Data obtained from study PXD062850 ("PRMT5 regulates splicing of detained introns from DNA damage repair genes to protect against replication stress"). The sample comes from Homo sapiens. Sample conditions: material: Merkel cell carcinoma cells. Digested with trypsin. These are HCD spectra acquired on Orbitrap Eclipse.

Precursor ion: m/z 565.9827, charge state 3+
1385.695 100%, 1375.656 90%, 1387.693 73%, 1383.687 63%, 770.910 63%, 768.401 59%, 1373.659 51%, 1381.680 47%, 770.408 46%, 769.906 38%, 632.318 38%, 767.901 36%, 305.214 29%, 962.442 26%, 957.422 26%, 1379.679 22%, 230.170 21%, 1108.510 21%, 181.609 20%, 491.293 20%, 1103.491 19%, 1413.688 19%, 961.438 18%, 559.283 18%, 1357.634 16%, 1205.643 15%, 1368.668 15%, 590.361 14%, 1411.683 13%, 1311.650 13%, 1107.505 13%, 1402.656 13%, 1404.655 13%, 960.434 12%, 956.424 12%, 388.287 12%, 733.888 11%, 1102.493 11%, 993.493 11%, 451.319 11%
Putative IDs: {"[TMTpro]-WVIYNDQK[TMTpro] and a sodium ion in place of a proton (+21.982 Da), position not fixed by the fragments": "40%"}
Fragment annotation:
1385.695 100% unknown, 1375.656 90% unknown, 1387.693 73% unknown, 1383.687 63% unknown, 770.910 63% unknown, 768.401 59% unknown, 1373.659 51% unknown, 1381.680 47% unknown, 770.408 46% unknown, 769.906 38% unknown, 632.318 38% unknown, 767.901 36% unknown, 305.214 29% tag ion, 962.442 26% unknown, 957.422 26% unknown, 1379.679 22% unknown, 230.170 21% unknown, 1108.510 21% unknown, 181.609 20% unknown, 491.293 20% b_1, 1103.491 19% unknown, 1413.688 19% unknown, 961.438 18% unknown, 559.283 18% unknown, 1357.634 16% unknown, 1205.643 15% y_7, 1368.668 15% unknown, 590.361 14% b_2, 1411.683 13% unknown, 1311.650 13% unknown, 1107.505 13% unknown, 1402.656 13% unknown, 1404.655 13% unknown, 960.434 12% unknown, 956.424 12% unknown, 388.287 12% unknown, 733.888 11% unknown, 1102.493 11% unknown, 993.493 11% y_5, 451.319 11% y_1